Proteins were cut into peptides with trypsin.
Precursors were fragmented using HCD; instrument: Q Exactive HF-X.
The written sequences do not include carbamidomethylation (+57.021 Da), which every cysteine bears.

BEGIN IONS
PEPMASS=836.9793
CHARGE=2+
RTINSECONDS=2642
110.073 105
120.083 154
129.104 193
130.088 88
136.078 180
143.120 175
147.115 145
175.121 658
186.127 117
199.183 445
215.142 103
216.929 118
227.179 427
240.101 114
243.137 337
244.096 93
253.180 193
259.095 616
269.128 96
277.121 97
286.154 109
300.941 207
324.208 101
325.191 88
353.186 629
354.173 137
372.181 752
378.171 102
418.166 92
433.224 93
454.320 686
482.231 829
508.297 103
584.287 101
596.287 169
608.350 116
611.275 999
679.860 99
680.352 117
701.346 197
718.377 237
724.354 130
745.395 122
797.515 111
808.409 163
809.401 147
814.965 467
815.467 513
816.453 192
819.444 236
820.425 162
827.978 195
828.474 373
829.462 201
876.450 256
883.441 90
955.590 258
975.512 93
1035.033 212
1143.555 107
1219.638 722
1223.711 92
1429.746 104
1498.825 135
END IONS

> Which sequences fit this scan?
1. IIARPFVGTPGNFQR | 99%

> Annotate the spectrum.
1219.638 y11+, 454.320 b4+, 175.121 y1+, 199.183 a2+, 227.179 b2+, 828.474 parent-NH3++, 955.590 b9+, 876.450 y8+, 718.377 y6+, 701.346 y6-NH3+, 827.978 parent-H2O++, 120.083 imm(F), 1498.825 b14+, 797.515 b7+, 286.154 y2-NH3+, 1429.746 y13-NH3+, 679.860 y12-NH3++, 269.128 PGN internal, 975.512 y9+, 433.224 y3-NH3+, 1223.711 b12+

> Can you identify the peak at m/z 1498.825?
The peak at m/z 1498.825 comes from b14+, that is, the first 14 residues (IIARPFVGTPGNFQ), charge 1+.

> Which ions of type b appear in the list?
b2, b4, b7, b9, b12 and b14.

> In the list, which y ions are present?
y1, y6, y8, y9 and y11.

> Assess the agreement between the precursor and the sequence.
Against the calculated m/z of 836.9677, the error is +13.8 ppm.